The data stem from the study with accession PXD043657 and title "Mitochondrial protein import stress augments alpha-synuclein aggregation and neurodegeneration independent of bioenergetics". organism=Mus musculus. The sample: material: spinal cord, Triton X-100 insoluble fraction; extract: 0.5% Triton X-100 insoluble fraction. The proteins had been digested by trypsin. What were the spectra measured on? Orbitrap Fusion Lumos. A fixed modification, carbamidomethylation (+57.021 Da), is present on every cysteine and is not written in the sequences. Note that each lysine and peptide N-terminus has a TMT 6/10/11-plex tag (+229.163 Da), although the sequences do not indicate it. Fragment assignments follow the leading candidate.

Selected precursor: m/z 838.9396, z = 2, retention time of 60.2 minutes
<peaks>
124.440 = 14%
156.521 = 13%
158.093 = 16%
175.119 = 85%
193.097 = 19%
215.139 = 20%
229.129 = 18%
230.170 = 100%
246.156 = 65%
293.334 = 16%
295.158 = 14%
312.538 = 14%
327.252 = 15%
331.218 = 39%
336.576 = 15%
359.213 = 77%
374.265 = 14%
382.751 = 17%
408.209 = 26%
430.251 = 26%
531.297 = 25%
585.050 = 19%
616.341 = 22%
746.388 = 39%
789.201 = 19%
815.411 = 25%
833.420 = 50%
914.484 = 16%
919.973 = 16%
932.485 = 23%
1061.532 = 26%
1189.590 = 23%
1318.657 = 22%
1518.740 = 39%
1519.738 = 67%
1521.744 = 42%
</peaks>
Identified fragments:
- y1, 175.119
- y2, 246.156
- y5, 616.341
- y12, 1318.657
- b1, 359.213
- b2, 430.251
- b3, 531.297
- b5, 746.388
- b6, 833.420
- b7, 932.485
- b8, 1061.532
- b9, 1189.590
- y1-NH3, 158.093
- y2-NH3, 229.129
- b6-H2O, 815.411
- b7-H2O, 914.484
- a1, 331.218
- cleaved tag, 230.170
Assignment: EATSQSVEQLEAR, probability 0.99
Modifications: only the fixed ones | Molecular formula: C66[13C]4H118N19[15N]O27 | Calculated monoisotopic mass: 1675.8580 Da | Mass error: +4.0 ppm | Matched intensity: 64% | Protein's organism: Mus musculus | Residues whose order the peaks leave open: S4-Q5, L10-E11